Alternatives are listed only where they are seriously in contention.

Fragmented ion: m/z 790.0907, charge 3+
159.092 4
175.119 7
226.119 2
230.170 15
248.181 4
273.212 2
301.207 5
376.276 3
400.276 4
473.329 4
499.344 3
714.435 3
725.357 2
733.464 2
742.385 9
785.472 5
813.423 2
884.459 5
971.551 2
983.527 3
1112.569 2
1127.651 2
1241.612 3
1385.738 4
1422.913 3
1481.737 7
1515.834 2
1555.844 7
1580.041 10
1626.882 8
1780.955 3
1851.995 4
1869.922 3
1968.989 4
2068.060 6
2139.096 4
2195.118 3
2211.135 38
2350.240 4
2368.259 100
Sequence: [+229.1629]-AVVSQAWREEVAAPGAVGGER
Est. probability: 0.99
Mods: a TMT 6/10/11-plex tag on the N-terminus
Molecular formula: C100[13C]4H167N30[15N]O32
Intensity explained: 72%
Bonds covered: 15 of 20
Precursor neutral mass: 2367.250 Da
Residues the ladder does not order: S4-Q5, P14-G15, V17-E20
Peak identities: 159.092 = immonium W, 175.119 = y1, 226.119 = internal APG, 230.170 = intact tag, 273.212 = a1, 301.207 = b1, 400.276 = b2, 499.344 = b3, 714.435 = b5, 725.357 = y8-NH3, 742.385 = y8, 785.472 = b6, 813.423 = y9, 884.459 = y10, 971.551 = b7, 983.527 = y11, 1112.569 = y12, 1127.651 = b8, 1241.612 = y13, 1385.738 = b10, 1555.844 = b12, 1626.882 = b13, 1780.955 = b15, 1851.995 = b16, 1869.922 = y18, 1968.989 = y19, 2068.060 = y20, 2368.259 = p

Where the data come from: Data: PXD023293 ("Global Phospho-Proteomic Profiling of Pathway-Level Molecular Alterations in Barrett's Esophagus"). Species: Homo sapiens. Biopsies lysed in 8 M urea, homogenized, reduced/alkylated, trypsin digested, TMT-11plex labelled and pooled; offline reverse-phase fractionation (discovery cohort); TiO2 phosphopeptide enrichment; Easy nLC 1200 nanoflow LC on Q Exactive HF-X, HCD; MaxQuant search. Recorded for this sample: material: esophageal biopsy; multiplexed: Barrett's esophagus, paired adjacent normal and non-Barrett's control biopsies. Cleavage enzyme: trypsin. Instrument used: Q Exactive HF-X. These are deconvoluted peaks, so an ion of higher charge, the precursor included, can appear at its 1+ m/z.